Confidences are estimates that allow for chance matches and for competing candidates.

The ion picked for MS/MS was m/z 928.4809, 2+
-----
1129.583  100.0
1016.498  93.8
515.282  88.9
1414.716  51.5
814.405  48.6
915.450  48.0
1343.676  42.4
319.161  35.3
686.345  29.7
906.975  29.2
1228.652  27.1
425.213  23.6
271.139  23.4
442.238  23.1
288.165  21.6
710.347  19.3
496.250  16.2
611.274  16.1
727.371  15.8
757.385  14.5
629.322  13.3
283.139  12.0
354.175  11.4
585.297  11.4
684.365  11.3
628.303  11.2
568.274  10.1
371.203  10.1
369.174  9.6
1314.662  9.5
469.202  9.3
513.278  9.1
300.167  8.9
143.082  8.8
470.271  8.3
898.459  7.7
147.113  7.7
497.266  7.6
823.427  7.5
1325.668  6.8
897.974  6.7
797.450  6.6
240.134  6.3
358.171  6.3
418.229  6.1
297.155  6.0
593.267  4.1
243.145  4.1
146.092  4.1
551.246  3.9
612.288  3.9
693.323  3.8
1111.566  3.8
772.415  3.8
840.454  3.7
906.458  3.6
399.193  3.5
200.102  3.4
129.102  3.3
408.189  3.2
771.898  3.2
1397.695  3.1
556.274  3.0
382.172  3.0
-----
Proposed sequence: AAQK(+43.01)ADVLTTGAGNPVGDK
Estimated probability: 98%
Close rivals: none found
Theoretical neutral mass: 1854.9436 Da
Error: +2.0 ppm
From protein: Catalase (CAT, P04040)
Protein positions: 20-38
Taxon: Homo sapiens
Precursor neutral mass: 1854.947 Da
Marked peaks:
m/z 147.11: y1
m/z 319.16: y3
m/z 418.23: y4
m/z 515.28: y5
m/z 629.32: y6
m/z 686.35: y7
m/z 757.39: y8
m/z 814.41: y9
m/z 915.45: y10
m/z 1016.50: y11
m/z 1129.58: y12
m/z 1228.65: y13
m/z 1343.68: y14
m/z 1414.72: y15
m/z 143.08: b2
m/z 271.14: b3
m/z 442.24: b4
m/z 513.28: b5
m/z 628.30: b6
m/z 727.37: b7
m/z 840.45: b8
m/z 129.10: y1-H2O
m/z 497.27: y5-H2O
m/z 399.19: y9-NH3 2+
m/z 1111.57: y12-H2O
m/z 1325.67: y14-H2O
m/z 1397.70: y15-NH3
m/z 425.21: b4-NH3
m/z 496.25: b5-NH3
m/z 611.27: b6-NH3
m/z 710.35: b7-NH3
m/z 823.43: b8-NH3
m/z 243.15: a3
m/z 200.10: internal AQ
m/z 300.17: internal QK(+43.01)
m/z 358.17: internal K(+43.01)AD
m/z 369.17: internal PVGD
m/z 371.20: internal AQK(+43.01)

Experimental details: The sample comes from Homo sapiens. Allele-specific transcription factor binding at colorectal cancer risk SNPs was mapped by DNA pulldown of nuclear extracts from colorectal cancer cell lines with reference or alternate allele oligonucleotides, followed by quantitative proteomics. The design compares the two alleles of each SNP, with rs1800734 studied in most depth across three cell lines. Conditions of this sample: strain: LoVo. Cleavage enzyme: trypsin. Dissociation method: HCD.